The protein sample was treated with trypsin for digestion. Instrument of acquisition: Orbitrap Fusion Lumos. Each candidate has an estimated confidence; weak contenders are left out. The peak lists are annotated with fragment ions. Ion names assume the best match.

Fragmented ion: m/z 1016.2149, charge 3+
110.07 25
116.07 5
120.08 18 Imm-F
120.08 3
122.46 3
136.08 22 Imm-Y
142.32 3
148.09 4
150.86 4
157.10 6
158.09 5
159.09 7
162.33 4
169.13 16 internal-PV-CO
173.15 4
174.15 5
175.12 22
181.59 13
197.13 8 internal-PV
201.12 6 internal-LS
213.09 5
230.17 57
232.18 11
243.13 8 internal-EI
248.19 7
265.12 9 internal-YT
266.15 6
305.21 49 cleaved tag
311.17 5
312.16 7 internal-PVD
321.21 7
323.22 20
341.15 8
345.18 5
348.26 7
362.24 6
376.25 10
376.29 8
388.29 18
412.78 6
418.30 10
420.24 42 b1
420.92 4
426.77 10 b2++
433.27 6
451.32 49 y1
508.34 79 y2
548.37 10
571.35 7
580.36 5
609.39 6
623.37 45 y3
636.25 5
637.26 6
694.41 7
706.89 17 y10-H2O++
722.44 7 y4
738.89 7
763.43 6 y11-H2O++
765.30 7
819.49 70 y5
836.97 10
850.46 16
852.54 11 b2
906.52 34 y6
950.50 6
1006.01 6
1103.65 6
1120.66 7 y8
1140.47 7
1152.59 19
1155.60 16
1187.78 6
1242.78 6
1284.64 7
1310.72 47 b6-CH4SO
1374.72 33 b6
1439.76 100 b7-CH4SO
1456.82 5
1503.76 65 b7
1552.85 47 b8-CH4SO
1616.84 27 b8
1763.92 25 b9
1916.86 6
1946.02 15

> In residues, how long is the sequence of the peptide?
Residues: 18.

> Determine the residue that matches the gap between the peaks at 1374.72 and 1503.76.
The step is 129.04; glutamate (E) has residue mass 129.04 and matches it.

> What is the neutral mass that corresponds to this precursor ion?
It is 3045.623 Da, since (m/z − 1.00728) × 3 gives that value.

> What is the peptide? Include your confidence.
(tmtpro)-DK(tmtpro)PM(ox)YDEIFYTLSPVDGK(tmtpro) (confident)

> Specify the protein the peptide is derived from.
EH domain-containing protein 3 (Ehd3, Q9QXY6), residues 444 to 461.

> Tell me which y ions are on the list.
y1, y2, y3, y4, y5, y6 and y8.

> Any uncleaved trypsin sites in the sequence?
No missed cleavages.

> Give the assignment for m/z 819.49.
The ion at m/z 819.49 is y5, corresponding to the last 5 residues (PVDGK), charge 1+.